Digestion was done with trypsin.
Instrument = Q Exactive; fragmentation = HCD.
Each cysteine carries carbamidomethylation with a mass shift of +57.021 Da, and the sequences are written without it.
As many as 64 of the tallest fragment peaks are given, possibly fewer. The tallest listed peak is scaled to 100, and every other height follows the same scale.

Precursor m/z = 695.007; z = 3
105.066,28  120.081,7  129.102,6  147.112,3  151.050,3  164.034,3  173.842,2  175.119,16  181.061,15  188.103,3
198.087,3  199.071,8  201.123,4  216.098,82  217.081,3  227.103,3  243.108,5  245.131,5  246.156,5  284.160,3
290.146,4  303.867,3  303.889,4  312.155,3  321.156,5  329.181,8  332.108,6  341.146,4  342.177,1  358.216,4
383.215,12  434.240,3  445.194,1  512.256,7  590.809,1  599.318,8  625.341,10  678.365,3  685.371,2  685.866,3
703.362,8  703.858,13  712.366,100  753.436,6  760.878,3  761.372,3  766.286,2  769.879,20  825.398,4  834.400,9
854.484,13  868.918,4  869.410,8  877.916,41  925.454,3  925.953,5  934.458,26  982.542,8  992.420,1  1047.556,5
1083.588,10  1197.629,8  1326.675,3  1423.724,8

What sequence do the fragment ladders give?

The precursor, m/z 695.007 with charge state 3+, has neutral mass 2081.999 Da.

y series, C-terminal residue first, counted from water plus a proton (19.018):
y1 175.119: +156.101 = R
y2 246.156: +71.037 = A
y3 383.215: +137.059 = H
y4 512.256: +129.041 = E
y5 625.341: +113.085 = L/I
y6 753.436: +128.095 = K
y7 854.484: +101.048 = T
y8 982.542: +128.058 = Q
y9 1083.588: +101.046 = T
y10 1197.629: +114.041 = N
y11 1326.675: +129.046 = E
y12 1423.724: +97.049 = P
From: last y ion; to: whole peptide (MH+); difference: 659.28 = a gap (residues unknown)

Stepping through the b ions from the N-terminus, beginning from a proton (1.007):
b2 216.098: +215.091 = tentatively N + T, or Q + S, order unknown
b3 329.181: +113.083 = L/I

Joining the ladders at b 329.181 and y 1423.724: 331.11 = a gap (residues unknown)

Sequence with mass gaps: <gap 215.091>L<gap 331.11>PENTQTKLEHAR. Read L as L or I.

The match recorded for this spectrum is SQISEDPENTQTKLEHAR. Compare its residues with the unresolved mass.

215.091 Da is SQ, whose residues add up to 215.091.
331.11 Da is SED, whose residues add up to 331.102.
Its calculated mass is 2081.998 Da, and the precursor gives 2081.999.

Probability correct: 0.99
Peaks accounted for: {"y1": 175.119, "a2": 188.103, "b2-18": 198.087, "b2-17": 199.071, "internal IS": 201.123, "b2": 216.098, "internal SE": 217.081, "internal PE": 227.103, "y2": 246.156, "b3-17": 312.155, "b3": 329.181, "internal SED": 332.108, "internal PEN": 341.146, "y3": 383.215, "internal ISED": 445.194, "y4": 512.256, "y10-17^2+": 590.809, "y10^2+": 599.318, "y5": 625.341, "y12-18^2+": 703.362, "y12-17^2+": 703.858, "y12^2+": 712.366, "y6": 753.436, "y13-18^2+": 760.878, "y13-17^2+": 761.372, "y13^2+": 769.879, "y14-18^2+": 825.398, "y14^2+": 834.400, "y7": 854.484, "y15-18^2+": 868.918, "y15-17^2+": 869.410, "y15^2+": 877.916, "y16-18^2+": 925.454, "y16-17^2+": 925.953, "y16^2+": 934.458, "y8": 982.542, "y9": 1083.588, "y10": 1197.629, "y11": 1326.675, "y12": 1423.724}